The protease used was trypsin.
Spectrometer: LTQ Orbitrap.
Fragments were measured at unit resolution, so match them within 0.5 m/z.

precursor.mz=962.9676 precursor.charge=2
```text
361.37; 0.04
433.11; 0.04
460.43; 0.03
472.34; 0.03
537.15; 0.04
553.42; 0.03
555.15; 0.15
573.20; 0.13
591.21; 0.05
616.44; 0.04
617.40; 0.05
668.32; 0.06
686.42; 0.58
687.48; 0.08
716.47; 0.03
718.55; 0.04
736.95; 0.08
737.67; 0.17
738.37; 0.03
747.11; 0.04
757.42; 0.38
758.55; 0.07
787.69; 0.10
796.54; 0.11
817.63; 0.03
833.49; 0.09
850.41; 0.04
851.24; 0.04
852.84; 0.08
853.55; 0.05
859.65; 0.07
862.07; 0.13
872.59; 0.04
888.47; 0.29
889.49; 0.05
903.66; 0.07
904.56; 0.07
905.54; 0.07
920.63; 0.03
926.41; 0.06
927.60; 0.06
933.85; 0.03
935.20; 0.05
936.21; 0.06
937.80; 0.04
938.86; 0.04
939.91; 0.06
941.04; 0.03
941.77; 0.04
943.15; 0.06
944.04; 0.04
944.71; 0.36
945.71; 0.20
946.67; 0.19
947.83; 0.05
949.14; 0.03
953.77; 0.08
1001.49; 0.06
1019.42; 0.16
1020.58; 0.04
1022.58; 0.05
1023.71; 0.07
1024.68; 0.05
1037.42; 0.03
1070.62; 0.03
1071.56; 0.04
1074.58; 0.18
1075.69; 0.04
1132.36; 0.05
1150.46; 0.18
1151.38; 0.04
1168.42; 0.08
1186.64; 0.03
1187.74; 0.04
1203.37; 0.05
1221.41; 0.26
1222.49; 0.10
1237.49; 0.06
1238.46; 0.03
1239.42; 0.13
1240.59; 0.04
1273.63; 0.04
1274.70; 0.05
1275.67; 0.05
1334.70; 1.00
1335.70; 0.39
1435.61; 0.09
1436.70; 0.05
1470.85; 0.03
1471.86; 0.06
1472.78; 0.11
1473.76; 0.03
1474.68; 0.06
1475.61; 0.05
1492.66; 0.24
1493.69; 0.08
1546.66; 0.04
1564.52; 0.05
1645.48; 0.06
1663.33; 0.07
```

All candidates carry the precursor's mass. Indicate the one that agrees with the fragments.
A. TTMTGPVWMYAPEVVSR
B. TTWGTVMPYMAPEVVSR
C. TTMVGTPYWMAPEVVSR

The answer is C. Matching b and y ions: 12 for A, 11 for B and 23 for C.

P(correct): 0.99
Labelled peaks: 361.37 y3, 460.43 y4, 573.20 b6-H2O, 591.21 b6, 686.42 y6, 687.48 y6+i, 757.42 y7, 758.55 y7+i, 787.69 y14-H2O(2+), 796.54 y14(2+), 833.49 b8-H2O, 862.07 y15(2+), 888.47 y8, 889.49 y8+i, 1019.42 b9-H2O, 1020.58 b9-H2O+i, 1037.42 b9, 1074.58 y9, 1075.69 y9+i, 1150.46 b10-H2O, 1151.38 b10-H2O+i, 1221.41 b11-H2O, 1222.49 b11-H2O+i, 1239.42 b11, 1240.59 b11+i, 1334.70 y11, 1335.70 y11+i, 1435.61 y12, 1436.70 y12+i, 1474.68 y13-H2O, 1492.66 y13, 1493.69 y13+i, 1546.66 b14-H2O